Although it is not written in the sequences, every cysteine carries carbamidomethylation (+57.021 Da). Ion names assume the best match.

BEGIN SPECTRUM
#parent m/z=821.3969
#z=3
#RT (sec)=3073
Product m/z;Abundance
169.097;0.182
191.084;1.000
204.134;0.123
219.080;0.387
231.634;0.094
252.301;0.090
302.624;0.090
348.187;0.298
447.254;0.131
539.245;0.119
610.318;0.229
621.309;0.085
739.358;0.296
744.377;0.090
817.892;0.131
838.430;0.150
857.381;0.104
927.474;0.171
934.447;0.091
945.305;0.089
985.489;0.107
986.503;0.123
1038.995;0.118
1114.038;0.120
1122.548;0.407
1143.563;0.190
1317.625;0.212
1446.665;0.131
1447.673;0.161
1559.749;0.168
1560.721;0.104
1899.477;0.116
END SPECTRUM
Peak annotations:
m/z 169.097: int AP
m/z 191.084: a2
m/z 204.134: y2
m/z 219.080: b2
m/z 348.187: y4
m/z 447.254: y5
m/z 539.245: b6-CH4SO
m/z 610.318: y6
m/z 739.358: y7
m/z 838.430: y8
m/z 985.489: y9
m/z 1114.038: y22-NH3(2+)
m/z 1122.548: y22(2+)
m/z 1143.563: y11
m/z 1317.625: y13
m/z 1446.665: y14
m/z 1447.673: y14 13C
m/z 1559.749: y15
Interpretation: M[Oxidation]APASEATKLESSGTFVEYVGSGK
Confidence: 99%
Close rivals: n/a
Mods: oxidation on M1
Calculated mass: 2461.1683 Da
Error: +0.2 ppm
Share of listed intensity explained: 75%
Cleavages seen: 12 of 23
Protein match: Oxidoreductase (ASPBRDRAFT_176417, A0A1L9UMG6)
Observed mass: 2461.169 Da
Residues whose order the peaks leave open: M1-A2, P3-K9, G14-T15, G21-S22, G23-K24

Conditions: Sample origin: Aspergillus brasiliensis CBS 101740. Proteins briefly migrated in SDS-PAGE, excised as a single band, cysteines alkylated, trypsin digested; label-free LC-MS/MS on a Q Exactive HF. Experimental condition: strain: CBS 101740; material: conidia; treatment: pulsed light; dose: 1.24 J/cm2. Digested with trypsin. MS instrument: Q Exactive HF.